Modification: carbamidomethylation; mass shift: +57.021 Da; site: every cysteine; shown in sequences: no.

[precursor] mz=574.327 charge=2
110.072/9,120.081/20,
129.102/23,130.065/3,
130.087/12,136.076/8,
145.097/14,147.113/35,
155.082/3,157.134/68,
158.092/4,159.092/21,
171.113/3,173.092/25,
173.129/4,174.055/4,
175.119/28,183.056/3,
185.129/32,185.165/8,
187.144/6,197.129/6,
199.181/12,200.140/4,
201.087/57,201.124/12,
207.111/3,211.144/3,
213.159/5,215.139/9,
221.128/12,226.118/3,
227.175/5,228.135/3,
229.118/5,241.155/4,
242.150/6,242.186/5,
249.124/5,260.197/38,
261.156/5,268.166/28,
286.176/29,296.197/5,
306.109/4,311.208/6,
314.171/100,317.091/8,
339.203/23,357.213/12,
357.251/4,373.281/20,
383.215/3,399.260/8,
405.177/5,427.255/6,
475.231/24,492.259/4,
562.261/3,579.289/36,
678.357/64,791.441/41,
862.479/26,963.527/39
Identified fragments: 175.119 y1 +R, 492.259 y3 +W(+31.99)V, 579.289 y4 +S, 678.357 y5 +V, 791.441 y6 +I, 862.479 y7 +A, 963.527 y8 +T, 185.129 b2 +AI, 286.176 b3 +T, 357.213 b4 +A, 158.092 y1-NH3, 475.231 y3-NH3, 562.261 y4-NH3, 268.166 b3-H2O, 339.203 b4-H2O, 157.134 a2, 145.097 internal-TA-CO, 155.082 internal-TA-H2O, 173.092 internal-TA, 185.165 internal-IV-CO, 187.144 internal-IT-CO, 197.129 internal-IT-H2O, 213.159 internal-IV, 215.139 internal-IT, 306.109 internal-SW(+31.99), 399.260 internal-ITAI, 405.177 internal-VSW(+31.99), 159.092 Imm-W
Rank 1: AITAIVSW(+31.99)VR
Certainty: good
Calculated mass: 1146.6397 Da; Matched intensity: 56%; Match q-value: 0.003; Protein: Exocyst complex component 5 (LOC118275830, A0A9R0DE52); Location: 563-572; Precursor neutral mass: 1146.639 Da

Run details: Organisms in this study: Spodoptera frugiperda and Trichoplusia ni. Conditions of this sample: strain: Sf21; material: cells; extract: tryptic peptides, high pH reversed-phase prefractionated; method: MaxQuant Andromeda peak list, HCD FTMS. Proteolysis: trypsin. Fragment m/z values are singly charged equivalents where a charge could be assigned, and as recorded otherwise.